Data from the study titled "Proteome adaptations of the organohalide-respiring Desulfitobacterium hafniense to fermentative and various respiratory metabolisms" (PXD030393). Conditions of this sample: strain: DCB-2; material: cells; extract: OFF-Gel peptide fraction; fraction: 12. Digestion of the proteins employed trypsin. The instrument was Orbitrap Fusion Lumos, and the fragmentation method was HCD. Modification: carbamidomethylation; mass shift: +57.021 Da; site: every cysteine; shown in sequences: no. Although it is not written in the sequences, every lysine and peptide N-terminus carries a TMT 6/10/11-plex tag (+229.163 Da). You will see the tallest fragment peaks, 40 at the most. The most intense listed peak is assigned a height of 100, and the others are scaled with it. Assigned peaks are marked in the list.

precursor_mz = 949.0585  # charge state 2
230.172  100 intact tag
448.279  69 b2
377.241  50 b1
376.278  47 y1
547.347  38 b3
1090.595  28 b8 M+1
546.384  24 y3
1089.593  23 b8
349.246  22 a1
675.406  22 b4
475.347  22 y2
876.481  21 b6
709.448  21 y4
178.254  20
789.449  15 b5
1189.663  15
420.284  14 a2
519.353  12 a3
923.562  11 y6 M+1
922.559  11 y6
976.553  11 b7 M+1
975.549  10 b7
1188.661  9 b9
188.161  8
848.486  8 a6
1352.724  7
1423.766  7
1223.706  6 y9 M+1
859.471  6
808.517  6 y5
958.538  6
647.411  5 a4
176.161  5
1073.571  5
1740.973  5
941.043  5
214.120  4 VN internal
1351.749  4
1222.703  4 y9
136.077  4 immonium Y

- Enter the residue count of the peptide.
  It has 13 residues.

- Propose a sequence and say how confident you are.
  FAVQNSVNVYAVK
Reliability: 99%
Lower-ranked matches: none in contention

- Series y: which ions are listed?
  y1, y2, y3, y4, y5, y6 and y9.